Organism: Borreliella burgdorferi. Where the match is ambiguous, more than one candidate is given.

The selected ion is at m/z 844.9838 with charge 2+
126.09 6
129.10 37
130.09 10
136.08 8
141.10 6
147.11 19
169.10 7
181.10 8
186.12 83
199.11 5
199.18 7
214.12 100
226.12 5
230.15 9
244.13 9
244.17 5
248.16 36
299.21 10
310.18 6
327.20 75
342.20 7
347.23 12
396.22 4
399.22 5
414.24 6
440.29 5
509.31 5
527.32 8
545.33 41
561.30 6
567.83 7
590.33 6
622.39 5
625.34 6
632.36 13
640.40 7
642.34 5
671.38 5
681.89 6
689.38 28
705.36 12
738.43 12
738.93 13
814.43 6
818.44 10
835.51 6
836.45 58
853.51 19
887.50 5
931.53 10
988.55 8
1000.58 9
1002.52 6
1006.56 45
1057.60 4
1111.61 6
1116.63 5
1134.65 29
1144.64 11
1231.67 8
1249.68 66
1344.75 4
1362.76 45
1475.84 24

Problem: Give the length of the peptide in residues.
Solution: Residues: 15.

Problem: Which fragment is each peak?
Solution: y1 = 147.11, y2 = 248.16, y3 = 347.23, y5 = 545.33, y6 = 632.36, y7 = 689.38, y8 = 836.45, y9 = 1006.56, y10 = 1134.65, y10++ = 567.83, y11 = 1249.68, y11++ = 625.34, y12 = 1362.76, y12++ = 681.89, y13 = 1475.84, y13++ = 738.43, b2 = 214.12, b3 = 327.20, b4 = 440.29, b7 = 853.51, b8 = 1000.58, b9 = 1057.60, b10 = 1144.64, y1-H2O = 129.10, y1-NH3 = 130.09, y2-H2O = 230.15, y5-H2O = 527.32, y7-H2O = 671.38, y8-H2O = 818.44, y9-H2O = 988.55, y11-H2O = 1231.67, y12-H2O = 1344.75, b3-NH3 = 310.18, b7-H2O = 835.51, a2 = 186.12, a3 = 299.21, a10 = 1116.63, internal PT-H2O = 181.10, internal PT = 199.11, internal DK = 244.13, internal LID = 342.20, internal PTVT = 399.22, internal DKK(ac) = 414.24, internal DKK(ac)F = 561.30, immonium K(ac)-NH3 = 126.09, y13++ isotope = 738.93

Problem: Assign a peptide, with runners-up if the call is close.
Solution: NVLIDKK(ac)FGSPTVTK (prob. 0.99)

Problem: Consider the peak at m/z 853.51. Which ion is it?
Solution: For m/z 853.51, the assignment is b7: the first 7 residues (NVLIDKK), charge 1+.

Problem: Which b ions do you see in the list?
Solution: b2, b3, b4, b7, b8, b9 and b10.

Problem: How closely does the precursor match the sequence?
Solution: Using the theoretical m/z of 844.9827, one obtains an error of +1.3 ppm.